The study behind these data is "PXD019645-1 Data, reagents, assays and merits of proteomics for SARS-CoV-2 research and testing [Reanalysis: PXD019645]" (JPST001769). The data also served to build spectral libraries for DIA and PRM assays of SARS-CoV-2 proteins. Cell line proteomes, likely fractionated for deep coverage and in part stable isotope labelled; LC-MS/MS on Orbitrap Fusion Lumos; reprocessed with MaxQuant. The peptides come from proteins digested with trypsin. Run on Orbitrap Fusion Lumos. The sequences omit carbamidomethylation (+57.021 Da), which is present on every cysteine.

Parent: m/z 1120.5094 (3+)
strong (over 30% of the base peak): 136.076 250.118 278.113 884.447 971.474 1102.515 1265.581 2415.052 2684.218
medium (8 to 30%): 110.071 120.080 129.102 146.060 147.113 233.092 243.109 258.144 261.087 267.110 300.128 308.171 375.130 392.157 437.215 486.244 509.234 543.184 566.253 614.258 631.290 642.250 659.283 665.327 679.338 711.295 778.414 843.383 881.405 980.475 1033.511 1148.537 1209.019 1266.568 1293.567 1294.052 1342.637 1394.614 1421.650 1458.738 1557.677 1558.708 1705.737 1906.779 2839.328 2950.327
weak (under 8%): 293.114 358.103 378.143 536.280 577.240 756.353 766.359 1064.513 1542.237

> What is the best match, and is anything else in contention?
NYNQGVVGLHEEISDFYEYMSPRPEEEK
Reliability: confident, 99%
Other contenders: none

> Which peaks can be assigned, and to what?
- 110.071: imm. H
- 120.080: imm. F
- 129.102: y1-H2O
- 136.076: imm. Y
- 147.113: y1
- 243.109: internal NQ
- 250.118: a2
- 258.144: y2-H2O
- 261.087: b2-NH3
- 267.110: internal HE
- 278.113: b2
- 293.114: internal YE
- 300.128: internal NQG
- 308.171: internal GLH
- 375.130: b3-NH3
- 392.157: b3
- 437.215: internal GLHE
- 486.244: y8(2+)
- 509.234: internal LHEE
- 577.240: b5
- 614.258: y5-NH3
- 631.290: y5
- 659.283: b6-NH3
- 884.447: y7
- 971.474: y8
- 1064.513: b10-H2O
- 1102.515: y9
- 1265.581: y10
- 1342.637: y22(2+)
- 1394.614: y11
- 1557.677: y12
- 1906.779: y15
- 2415.052: y19
- 2684.218: y22
- 2950.327: y25-H2O

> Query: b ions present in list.
b2, b3 and b5.

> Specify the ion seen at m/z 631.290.
mz=631.290; ion=y5; description=the last 5 residues (PEEEK), charge 1+